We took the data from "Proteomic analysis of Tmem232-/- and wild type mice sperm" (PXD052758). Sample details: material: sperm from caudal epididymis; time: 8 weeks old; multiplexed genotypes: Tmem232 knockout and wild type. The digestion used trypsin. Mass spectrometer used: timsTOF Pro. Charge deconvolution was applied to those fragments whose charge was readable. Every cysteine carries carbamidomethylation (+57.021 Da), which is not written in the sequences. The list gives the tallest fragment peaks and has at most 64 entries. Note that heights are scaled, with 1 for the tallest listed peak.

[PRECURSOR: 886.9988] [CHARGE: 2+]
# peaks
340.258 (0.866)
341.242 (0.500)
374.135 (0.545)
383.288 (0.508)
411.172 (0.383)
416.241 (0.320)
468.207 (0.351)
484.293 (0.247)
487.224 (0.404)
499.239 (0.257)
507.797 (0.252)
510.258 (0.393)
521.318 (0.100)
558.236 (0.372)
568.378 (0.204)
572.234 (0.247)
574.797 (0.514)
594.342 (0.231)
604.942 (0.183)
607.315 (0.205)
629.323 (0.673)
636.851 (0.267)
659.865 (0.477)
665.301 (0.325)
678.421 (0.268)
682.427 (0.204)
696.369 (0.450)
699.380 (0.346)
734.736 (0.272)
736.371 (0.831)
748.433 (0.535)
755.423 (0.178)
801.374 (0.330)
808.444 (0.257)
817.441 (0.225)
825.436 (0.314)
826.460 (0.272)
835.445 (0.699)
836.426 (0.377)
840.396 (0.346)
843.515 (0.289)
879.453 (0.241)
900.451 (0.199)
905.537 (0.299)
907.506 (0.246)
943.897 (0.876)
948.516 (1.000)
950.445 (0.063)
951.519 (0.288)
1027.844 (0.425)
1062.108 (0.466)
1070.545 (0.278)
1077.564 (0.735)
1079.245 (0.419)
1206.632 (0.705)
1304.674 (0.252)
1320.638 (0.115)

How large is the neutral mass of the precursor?
From (m/z − 1.00728) × 2 we get 1771.983 Da.

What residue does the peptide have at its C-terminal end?
It is arginine (R).

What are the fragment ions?
* 607.315 = y5
* 736.371 = y6 +E
* 835.445 = y7 +V
* 948.516 = y8 +L
* 1077.564 = y9 +E
* 1320.638 = y11 +DQ
* 340.258 = b3 +LLL
* 568.378 = b5 +LD
* 678.421 = b6-H2O
* 808.444 = b7-NH3

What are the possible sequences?
- LLLLDQELVEMLTSR [99%]

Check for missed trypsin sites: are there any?
Zero.

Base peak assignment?
For m/z 948.516, the assignment is y8: the last 8 residues (LVEMLTSR), charge 1+.

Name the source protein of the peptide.
Microtubule-actin cross-linking factor 1, isoforms 1/2/3/4 (Macf1, Q9QXZ0), residues 1986 to 2000.

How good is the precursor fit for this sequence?
From the calculated m/z, 886.9950, an error of +4.3 ppm follows.